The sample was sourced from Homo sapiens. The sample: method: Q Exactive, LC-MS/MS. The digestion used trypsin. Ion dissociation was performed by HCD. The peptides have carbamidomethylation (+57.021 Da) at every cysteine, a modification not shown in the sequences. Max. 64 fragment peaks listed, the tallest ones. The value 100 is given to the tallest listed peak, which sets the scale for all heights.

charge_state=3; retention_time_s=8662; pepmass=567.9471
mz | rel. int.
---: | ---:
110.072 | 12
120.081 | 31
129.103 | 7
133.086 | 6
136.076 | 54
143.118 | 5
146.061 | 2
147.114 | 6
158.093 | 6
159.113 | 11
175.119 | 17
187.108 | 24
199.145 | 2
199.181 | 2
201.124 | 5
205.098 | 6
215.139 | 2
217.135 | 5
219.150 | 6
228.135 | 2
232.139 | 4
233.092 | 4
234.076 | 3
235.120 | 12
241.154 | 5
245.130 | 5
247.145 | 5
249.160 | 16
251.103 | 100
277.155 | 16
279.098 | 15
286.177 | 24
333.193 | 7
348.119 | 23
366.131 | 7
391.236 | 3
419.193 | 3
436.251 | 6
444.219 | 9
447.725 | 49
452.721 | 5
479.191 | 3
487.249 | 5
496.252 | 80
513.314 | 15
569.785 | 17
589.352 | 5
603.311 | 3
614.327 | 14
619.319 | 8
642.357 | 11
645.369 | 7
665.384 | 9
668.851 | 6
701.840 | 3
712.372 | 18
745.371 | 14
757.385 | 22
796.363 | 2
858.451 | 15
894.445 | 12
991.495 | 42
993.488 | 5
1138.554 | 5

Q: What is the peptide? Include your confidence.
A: N[+0.9840]YSVVFPHDEPLAGR
Conf.: 99%
Competing matches: n/a

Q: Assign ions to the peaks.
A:
175.12,y1 +R
232.14,y2 +G
513.31,y5 +PLA
642.36,y6 +E
757.39,y7 +D
894.45,y8 +H
447.73,y8^2
991.50,y9 +P
496.25,y9^2
1138.55,y10 +F
569.79,y10^2
619.32,y11^2 +V
668.85,y12^2 +V
712.37,y13^2 +S
279.10,b2 +N[+0.9840]Y
366.13,b3 +S
158.09,y1-NH3
487.25,y9-H2O^2
348.12,b3-H2O
251.10,a2
159.11,SV-CO internal
187.11,SV internal
199.15,VV internal
217.14,FP-CO internal
219.15,VF-CO internal
235.12,PH internal
245.13,FP internal
247.15,VF internal
286.18,SVV internal
479.19,PHDE internal
110.07,Imm-H
120.08,Imm-F
136.08,Imm-Y

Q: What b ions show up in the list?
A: b2 and b3.